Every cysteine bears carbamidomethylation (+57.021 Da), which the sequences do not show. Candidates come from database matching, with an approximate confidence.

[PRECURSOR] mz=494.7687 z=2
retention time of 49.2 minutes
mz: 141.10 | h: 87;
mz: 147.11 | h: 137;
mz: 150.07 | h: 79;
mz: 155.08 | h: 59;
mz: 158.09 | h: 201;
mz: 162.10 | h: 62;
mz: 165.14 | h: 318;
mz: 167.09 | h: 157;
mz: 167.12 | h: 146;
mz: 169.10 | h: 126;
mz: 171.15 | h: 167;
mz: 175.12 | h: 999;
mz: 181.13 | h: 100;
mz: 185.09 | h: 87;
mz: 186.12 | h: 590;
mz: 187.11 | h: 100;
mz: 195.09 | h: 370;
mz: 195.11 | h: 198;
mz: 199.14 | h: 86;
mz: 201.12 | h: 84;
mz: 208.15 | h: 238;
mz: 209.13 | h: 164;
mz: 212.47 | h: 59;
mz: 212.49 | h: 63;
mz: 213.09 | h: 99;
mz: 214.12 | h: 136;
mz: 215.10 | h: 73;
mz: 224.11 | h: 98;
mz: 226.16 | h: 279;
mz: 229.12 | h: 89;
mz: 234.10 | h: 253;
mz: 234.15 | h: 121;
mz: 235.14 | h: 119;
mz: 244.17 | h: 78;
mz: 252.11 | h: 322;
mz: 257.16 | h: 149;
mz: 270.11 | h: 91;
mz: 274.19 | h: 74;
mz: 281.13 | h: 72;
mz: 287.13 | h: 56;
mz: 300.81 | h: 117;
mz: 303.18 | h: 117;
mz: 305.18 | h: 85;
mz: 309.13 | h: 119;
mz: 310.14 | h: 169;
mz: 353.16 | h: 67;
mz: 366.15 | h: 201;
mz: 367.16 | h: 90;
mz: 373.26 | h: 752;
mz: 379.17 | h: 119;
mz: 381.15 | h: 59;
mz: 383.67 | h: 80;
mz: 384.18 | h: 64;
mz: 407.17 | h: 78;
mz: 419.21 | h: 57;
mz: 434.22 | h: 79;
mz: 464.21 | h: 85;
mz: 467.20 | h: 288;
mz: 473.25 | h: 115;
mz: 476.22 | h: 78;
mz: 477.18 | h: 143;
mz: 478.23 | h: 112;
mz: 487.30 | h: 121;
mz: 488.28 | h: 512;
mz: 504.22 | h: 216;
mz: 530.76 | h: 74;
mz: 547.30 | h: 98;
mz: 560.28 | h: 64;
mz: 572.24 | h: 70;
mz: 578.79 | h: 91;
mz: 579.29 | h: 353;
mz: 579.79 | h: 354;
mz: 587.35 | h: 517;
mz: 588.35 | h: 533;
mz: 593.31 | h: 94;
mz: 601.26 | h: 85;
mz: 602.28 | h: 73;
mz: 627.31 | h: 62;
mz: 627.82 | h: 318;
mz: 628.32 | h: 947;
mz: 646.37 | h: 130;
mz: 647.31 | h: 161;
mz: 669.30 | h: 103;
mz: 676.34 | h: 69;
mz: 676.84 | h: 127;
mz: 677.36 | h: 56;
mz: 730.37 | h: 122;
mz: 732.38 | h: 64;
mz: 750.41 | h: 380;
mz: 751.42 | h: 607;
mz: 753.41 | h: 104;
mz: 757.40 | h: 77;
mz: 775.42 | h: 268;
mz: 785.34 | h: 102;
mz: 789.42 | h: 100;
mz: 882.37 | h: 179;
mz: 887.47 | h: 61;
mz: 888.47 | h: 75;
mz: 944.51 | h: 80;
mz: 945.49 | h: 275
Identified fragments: 147.11 y1; 305.18 y3; 434.22 y4; 646.37 y6; 775.42 y7; 214.12 b2; 201.12 y2-NH3; 757.40 y7-H2O; 186.12 a2
Candidate: NVEVIESAK
Conf.: strong, 90%
Other contenders: none in contention
Mods: none; Formula: C42H73N11O16; Monoisotopic mass: 987.5237 Da; Precursor mass error: -0.8 ppm; Intensity explained: 9%; From protein: AP-3 complex subunit beta (Ap3b1, A0ABK0LIE5); Position in protein: 648-656; Species: Rattus norvegicus; Stretches of unproven order: N1-V2, V4-I5, S7-A8
Looks chimeric with: KPPPDGHYVDVVR, charge 3, m/z 493.60; its peaks: 175.12 y1; 226.16 b2; 274.19 y2; 373.26 y3; 488.28 y4; 587.35 y5; 750.41 y6; 887.47 y7

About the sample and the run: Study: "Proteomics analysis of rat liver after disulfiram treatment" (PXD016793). The analysed material came from Rattus norvegicus. Experimental condition: strain: Sprague-Dawley; material: liver; treatment: none (standard diet alone); dose: 0 mg/kg body weight; medium: standard diet; time: 12 weeks. The protease used was trypsin. The peptide ions were fragmented by HCD; the mass spectrometer was Q Exactive.